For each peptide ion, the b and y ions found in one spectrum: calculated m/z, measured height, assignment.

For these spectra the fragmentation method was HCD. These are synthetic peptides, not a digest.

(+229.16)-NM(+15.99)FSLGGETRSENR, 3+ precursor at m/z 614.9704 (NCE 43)
m/z 175.1190 I 85 y1
m/z 289.1619 I 96 y2
m/z 331.1725 I 28 y5(2+)
m/z 344.2131 I 69 b1
m/z 381.6963 I 100 y6(2+)
m/z 418.2045 I 12 y3
m/z 474.7283 I 9 y8(2+)
m/z 491.2485 I 31 b2
m/z 503.2390 I 9 y9(2+)
m/z 505.2365 I 63 y4
m/z 559.7811 I 21 y10(2+)
m/z 603.2971 I 11 y11(2+)
m/z 638.3170 I 12 b3
m/z 676.8313 I 28 y12(2+)
m/z 725.3490 I 13 b4
m/z 762.3853 I 7 y6

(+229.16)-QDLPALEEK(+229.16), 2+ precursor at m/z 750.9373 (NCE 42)
m/z 358.2288 I 18 b1
m/z 376.2757 I 18 y1
m/z 473.2557 I 100 b2
m/z 505.3183 I 13 y2
m/z 586.3398 I 16 b3
m/z 634.3609 I 7 y3
m/z 683.3926 I 4 b4
m/z 747.4450 I 5 y4
m/z 754.4297 I 7 b5
m/z 818.4821 I 2 y5
m/z 867.5137 I 2 b6
m/z 915.5349 I 12 y6
m/z 996.5563 I 2 b7
m/z 1028.6189 I 2 y7
m/z 1143.6459 I 1 y8

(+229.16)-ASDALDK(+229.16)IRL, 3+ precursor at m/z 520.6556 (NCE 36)
m/z 132.1019 I 3 y1
m/z 288.2030 I 7 y2
m/z 301.2073 I 7 b1
m/z 379.7761 I 73 y4(2+)
m/z 388.2393 I 3 b2
m/z 437.2896 I 3 y5(2+)
m/z 503.2663 I 83 b3
m/z 529.3502 I 100 y7(2+)
m/z 574.3034 I 37 b4
m/z 580.3398 I 47 b7(2+)
m/z 630.3797 I 10 y9(2+)
m/z 636.8818 I 20 b8(2+)
m/z 687.3875 I 3 b5
m/z 802.4144 I 27 b6

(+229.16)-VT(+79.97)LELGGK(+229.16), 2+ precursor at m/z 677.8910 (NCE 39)
m/z 329.2386 I 100 b1
m/z 376.2757 I 39 y1
m/z 433.2972 I 39 y2
m/z 490.3187 I 99 y3
m/z 510.2526 I 10 b2
m/z 603.4027 I 94 y4
m/z 623.3367 I 5 b3
m/z 732.4453 I 56 y5
m/z 752.3793 I 10 b4
m/z 845.5294 I 69 y6
m/z 865.4634 I 4 b5